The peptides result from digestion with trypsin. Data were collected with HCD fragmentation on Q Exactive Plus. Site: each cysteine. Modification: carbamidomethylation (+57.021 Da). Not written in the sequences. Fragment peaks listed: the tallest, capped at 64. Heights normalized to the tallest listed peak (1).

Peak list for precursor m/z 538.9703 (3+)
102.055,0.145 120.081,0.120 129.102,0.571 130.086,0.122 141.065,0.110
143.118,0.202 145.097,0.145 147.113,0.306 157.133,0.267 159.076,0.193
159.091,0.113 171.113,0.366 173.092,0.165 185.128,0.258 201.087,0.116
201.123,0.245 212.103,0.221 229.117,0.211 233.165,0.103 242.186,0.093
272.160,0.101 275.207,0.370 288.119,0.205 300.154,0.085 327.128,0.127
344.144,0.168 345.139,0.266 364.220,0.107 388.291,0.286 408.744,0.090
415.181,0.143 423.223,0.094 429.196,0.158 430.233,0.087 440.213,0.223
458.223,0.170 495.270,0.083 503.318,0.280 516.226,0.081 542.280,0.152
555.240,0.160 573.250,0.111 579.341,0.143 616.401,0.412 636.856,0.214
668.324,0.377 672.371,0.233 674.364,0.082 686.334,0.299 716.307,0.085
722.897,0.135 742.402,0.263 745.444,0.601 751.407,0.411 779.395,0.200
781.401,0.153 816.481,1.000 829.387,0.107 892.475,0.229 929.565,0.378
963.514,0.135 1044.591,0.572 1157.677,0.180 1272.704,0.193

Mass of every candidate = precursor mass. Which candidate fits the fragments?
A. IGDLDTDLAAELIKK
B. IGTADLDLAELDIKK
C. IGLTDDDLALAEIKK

B = IGTADLDLAELDIKK. Count of matched b and y ions: 6 for A, 21 for B and 6 for C.

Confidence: 0.99
Explained peaks: {"102.055": "immonium E", "129.102": "y1-H2O", "130.086": "y1-NH3", "141.065": "int. GT-H2O", "143.118": "a2", "145.097": "int. TA-CO", "147.113": "y1", "157.133": "int. LA-CO", "159.076": "int. GT", "171.113": "b2", "173.092": "int. TA", "185.128": "int. LA", "201.087": "int. AE", "201.123": "int. DL-CO", "229.117": "int. DL", "242.186": "int. IK", "272.160": "b3", "275.207": "y2", "288.119": "int. TAD", "300.154": "int. ADL", "344.144": "int. DLD", "345.139": "int. GTAD", "364.220": "y6-H2O++", "388.291": "y3", "408.744": "y7++", "415.181": "int. ADLD", "429.196": "int. DLAE", "440.213": "b5-H2O", "458.223": "b5", "503.318": "y4", "579.341": "y10++", "616.401": "y5", "636.856": "y11++", "668.324": "b7-H2O", "672.371": "y12++", "686.334": "b7", "722.897": "y13++", "742.402": "y14-H2O++", "745.444": "y6", "751.407": "y14++", "781.401": "b8-H2O", "816.481": "y7", "929.565": "y8", "1044.591": "y9", "1157.677": "y10", "1272.704": "y11"}